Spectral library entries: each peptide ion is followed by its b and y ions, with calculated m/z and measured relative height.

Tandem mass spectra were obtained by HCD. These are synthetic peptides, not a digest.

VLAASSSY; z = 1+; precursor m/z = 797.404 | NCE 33
{182.081, 130} = y1
{213.160, 769} = b2
{269.113, 310} = y2
{284.197, 999} = b3
{355.234, 190} = b4
{356.145, 100} = y3
{442.266, 80} = b5
{443.177, 70} = y4
{514.214, 40} = y5
{585.251, 40} = y6

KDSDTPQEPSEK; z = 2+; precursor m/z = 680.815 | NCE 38
{147.113, 220} = y1
{244.129, 130} = b2
{276.155, 120} = y2
{331.161, 70} = b3
{363.187, 200} = y3
{446.188, 160} = b4
{460.240, 999} = y4
{547.236, 100} = b5
{589.283, 110} = y5
{814.394, 490} = y7
{901.390, 170} = b8
{915.442, 110} = y8
{1117.501, 120} = y10
{1232.528, 160} = y11

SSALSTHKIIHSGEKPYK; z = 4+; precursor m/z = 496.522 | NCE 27
{147.113, 30} = y1
{175.071, 170} = b2
{246.108, 20} = b3
{404.714, 20} = y7 2+
{407.229, 20} = y3
{473.243, 40} = y8 2+
{479.605, 20} = y12 3+
{513.288, 30} = y13 3+
{542.298, 170} = y14 3+
{579.993, 340} = y15 3+
{586.327, 30} = y10 2+
{588.330, 10} = b11 2+
{603.672, 999} = y16 3+
{632.683, 380} = y17 3+
{650.375, 30} = y11 2+
{718.904, 40} = y12 2+
{721.388, 20} = y6
{769.428, 20} = y13 2+
{808.420, 50} = y7
{812.944, 80} = y14 2+
{869.486, 10} = y15 2+
{945.479, 10} = y8

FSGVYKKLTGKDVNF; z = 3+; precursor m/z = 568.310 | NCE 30
{166.086, 651} = y1
{235.108, 394} = b2
{280.129, 91} = y2
{292.129, 61} = b3
{379.198, 30} = y3
{391.198, 61} = b4
{462.271, 76} = b8 2+
{494.225, 30} = y4
{511.287, 61} = y9 2+
{575.335, 76} = y10 2+
{656.867, 197} = y11 2+
{662.867, 45} = b12 2+
{679.341, 121} = y6
{706.401, 45} = y12 2+
{712.401, 242} = b13 2+
{734.912, 757} = y13 2+
{769.422, 379} = b14 2+
{778.428, 999} = y14 2+
{780.389, 182} = y7
{810.451, 61} = b7
{893.473, 106} = y8
{1021.568, 76} = y9

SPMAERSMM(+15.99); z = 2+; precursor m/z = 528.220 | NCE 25
{166.053, 400} = y1
{185.092, 330} = b2
{297.094, 40} = y2
{316.133, 110} = b3
{384.126, 30} = y3
{387.170, 150} = b4
{436.177, 220} = y7 2+
{445.697, 30} = b8 2+
{484.704, 999} = y8 2+
{516.212, 50} = b5
{540.227, 120} = y4
{669.269, 410} = y5
{672.313, 60} = b6
{740.307, 909} = y6
{759.345, 40} = b7
{871.347, 789} = y7
{890.386, 230} = b8
{968.400, 30} = y8

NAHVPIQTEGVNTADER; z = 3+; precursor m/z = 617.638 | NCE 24
{175.119, 30} = y1
{260.137, 30} = b5 2+
{304.162, 212} = y2
{316.679, 61} = b6 2+
{323.146, 61} = b3
{353.162, 61} = y6 2+
{380.709, 333} = b7 2+
{402.696, 30} = y7 2+
{419.188, 121} = y3
{422.215, 636} = b4
{431.233, 257} = b8 2+
{490.226, 288} = y4
{495.754, 121} = b9 2+
{519.267, 45} = b5
{524.265, 379} = b10 2+
{546.252, 136} = y10 2+
{573.799, 182} = b11 2+
{591.273, 333} = y5
{610.281, 45} = y11 2+
{630.820, 45} = b12 2+
{632.352, 363} = b6
{681.344, 121} = b13 2+
{705.316, 999} = y6
{760.410, 394} = b7
{804.385, 182} = y7
{861.406, 923} = y8
{990.449, 272} = y9
{1047.522, 303} = b10
{1091.496, 348} = y10
{1146.590, 76} = b11

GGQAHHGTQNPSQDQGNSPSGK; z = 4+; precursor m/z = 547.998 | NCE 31
{115.050, 20} = b2
{147.113, 10} = y1
{194.613, 30} = y4 2+
{204.134, 70} = y2
{238.129, 20} = y5 2+
{243.109, 40} = b3
{291.166, 70} = y3
{314.146, 20} = b4
{373.670, 20} = b8 2+
{387.691, 10} = y8 2+
{388.219, 330} = y4
{391.511, 20} = b12 3+
{437.699, 140} = b9 2+
{445.204, 20} = y9 2+
{451.205, 20} = b5
{472.540, 30} = b14 3+
{475.251, 170} = y5
{494.721, 999} = b10 2+
{534.233, 30} = b16 3+
{543.247, 110} = b11 2+
{586.763, 200} = b12 2+
{588.264, 40} = b6
{589.294, 120} = y6
{601.276, 10} = y12 2+
{645.285, 10} = b7
{646.315, 519} = y7
{650.792, 90} = b13 2+
{708.306, 140} = b14 2+
{746.333, 40} = b8
{772.335, 20} = b15 2+
{772.850, 10} = y15 2+
{774.374, 60} = y8
{800.846, 20} = b16 2+
{801.361, 20} = y16 2+
{874.391, 60} = b9
{889.401, 130} = y9
{988.434, 160} = b10
{1017.460, 30} = y10

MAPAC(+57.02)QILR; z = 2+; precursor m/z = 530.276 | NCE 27
{175.119, 20} = y1
{203.085, 60} = b2
{288.203, 20} = y2
{429.237, 999} = y7 2+
{464.755, 50} = y8 2+
{529.346, 30} = y4
{689.376, 110} = y5
{760.413, 90} = y6
{857.466, 260} = y7
{928.503, 20} = y8